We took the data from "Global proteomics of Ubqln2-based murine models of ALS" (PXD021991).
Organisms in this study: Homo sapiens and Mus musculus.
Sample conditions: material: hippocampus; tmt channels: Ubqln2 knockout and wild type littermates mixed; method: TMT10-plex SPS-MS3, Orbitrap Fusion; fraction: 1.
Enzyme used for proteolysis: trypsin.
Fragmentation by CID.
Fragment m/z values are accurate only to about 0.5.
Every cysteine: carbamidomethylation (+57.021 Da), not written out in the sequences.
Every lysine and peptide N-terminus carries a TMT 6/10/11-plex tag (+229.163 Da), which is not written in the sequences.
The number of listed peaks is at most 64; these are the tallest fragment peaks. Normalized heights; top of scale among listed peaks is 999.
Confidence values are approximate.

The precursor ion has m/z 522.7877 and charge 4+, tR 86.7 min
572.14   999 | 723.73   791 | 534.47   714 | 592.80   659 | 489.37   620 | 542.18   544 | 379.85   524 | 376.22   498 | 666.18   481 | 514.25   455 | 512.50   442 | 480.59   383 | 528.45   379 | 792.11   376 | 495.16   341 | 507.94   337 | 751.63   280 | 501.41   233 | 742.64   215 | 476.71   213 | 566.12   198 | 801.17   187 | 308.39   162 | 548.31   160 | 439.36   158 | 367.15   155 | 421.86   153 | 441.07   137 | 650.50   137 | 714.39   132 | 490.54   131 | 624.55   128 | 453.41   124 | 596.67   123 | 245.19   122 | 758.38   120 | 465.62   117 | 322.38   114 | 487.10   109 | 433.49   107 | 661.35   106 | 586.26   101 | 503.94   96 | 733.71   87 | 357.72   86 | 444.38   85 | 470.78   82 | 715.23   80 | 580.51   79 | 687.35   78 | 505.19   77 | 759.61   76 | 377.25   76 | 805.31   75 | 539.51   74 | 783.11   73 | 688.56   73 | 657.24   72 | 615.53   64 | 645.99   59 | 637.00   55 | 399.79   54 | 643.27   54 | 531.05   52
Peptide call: HLYDFTGNLHLDGK, probability 99%
PTMs: only the fixed ones | Chemical formula: C90[13C]8H148N22[15N]2O26 | Calculated monoisotopic mass: 2087.1206 Da | Mass error: +0.5 ppm | Protein's organism: Mus musculus | Neutral mass: 2087.122 Da | Order taken from the database: L2-Y3, G7-L9, D12-G13
Matched peaks: 322.38 = b3^2, 367.15 = b1, 376.22 = y1, 377.25 = y1+i, 379.85 = b4^2, 399.79 = y5^2, 453.41 = b5^2, 503.94 = b6^2, 542.18 = y8^2, 548.31 = y3, 592.80 = y9^2, 637.00 = b9-H2O^2, 643.27 = b3, 645.99 = b9^2, 661.35 = y4, 666.18 = y10^2, 714.39 = b10^2 or y11-H2O^2, 723.73 = y11^2, 758.38 = b4